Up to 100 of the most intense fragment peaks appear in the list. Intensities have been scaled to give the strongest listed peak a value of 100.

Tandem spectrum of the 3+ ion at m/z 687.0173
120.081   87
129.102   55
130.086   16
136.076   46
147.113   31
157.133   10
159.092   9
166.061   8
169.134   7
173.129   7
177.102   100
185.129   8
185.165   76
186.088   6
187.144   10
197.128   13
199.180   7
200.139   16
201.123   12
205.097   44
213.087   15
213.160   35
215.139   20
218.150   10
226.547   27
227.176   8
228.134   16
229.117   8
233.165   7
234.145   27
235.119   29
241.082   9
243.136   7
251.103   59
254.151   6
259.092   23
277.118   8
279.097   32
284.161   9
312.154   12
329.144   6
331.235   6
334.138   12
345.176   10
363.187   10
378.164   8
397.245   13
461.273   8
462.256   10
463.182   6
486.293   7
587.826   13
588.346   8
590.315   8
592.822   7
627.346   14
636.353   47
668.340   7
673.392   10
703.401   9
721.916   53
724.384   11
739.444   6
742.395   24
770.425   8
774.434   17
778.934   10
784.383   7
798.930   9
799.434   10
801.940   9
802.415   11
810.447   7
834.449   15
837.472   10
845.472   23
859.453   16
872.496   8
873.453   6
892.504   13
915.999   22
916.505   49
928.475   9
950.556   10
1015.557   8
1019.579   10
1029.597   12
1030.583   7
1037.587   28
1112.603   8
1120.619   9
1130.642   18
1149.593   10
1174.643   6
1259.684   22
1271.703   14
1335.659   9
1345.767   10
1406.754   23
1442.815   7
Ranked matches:
  GFEELPDPHSIIYVVESK | 99%
Mods: none; Mass error: -0.4 ppm; Matched intensity: 39%; Backbone bonds with an ion: 14 of 17; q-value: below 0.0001; Protein: Translation initiation factor IF-2 (infB, A0A7V4NFJ5); Taxon: Fervidobacterium pennivorans; Measured neutral mass: 2058.030 Da; Stretches of unproven order: G1-F2, P6-D7, Y13-V14
What each peak is:
m/z 147.113: y1
m/z 234.145: y2
m/z 363.187: y3
m/z 462.256: y4
m/z 724.384: y6
m/z 837.472: y7
m/z 950.556: y8
m/z 1037.587: y9
m/z 1174.643: y10
m/z 587.826: y10^2+
m/z 1271.703: y11
m/z 636.353: y11^2+
m/z 742.395: y13^2+
m/z 798.930: y14^2+
m/z 205.097: b2
m/z 334.138: b3
m/z 463.182: b4
m/z 1335.659: b12
m/z 668.340: b12^2+
m/z 129.102: y1-H2O
m/z 130.086: y1-NH3
m/z 345.176: y3-H2O
m/z 1019.579: y9-H2O
m/z 627.346: y11-H2O^2+
m/z 177.102: a2
m/z 120.081: immonium F
m/z 136.076: immonium Y
m/z 799.434: y14^2+ isotope

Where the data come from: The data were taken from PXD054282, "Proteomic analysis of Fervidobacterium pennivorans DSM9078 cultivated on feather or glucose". Sample species: Fervidobacterium pennivorans DSM 9078. Digestion of the proteins employed trypsin. The instrument was Orbitrap Exploris 480.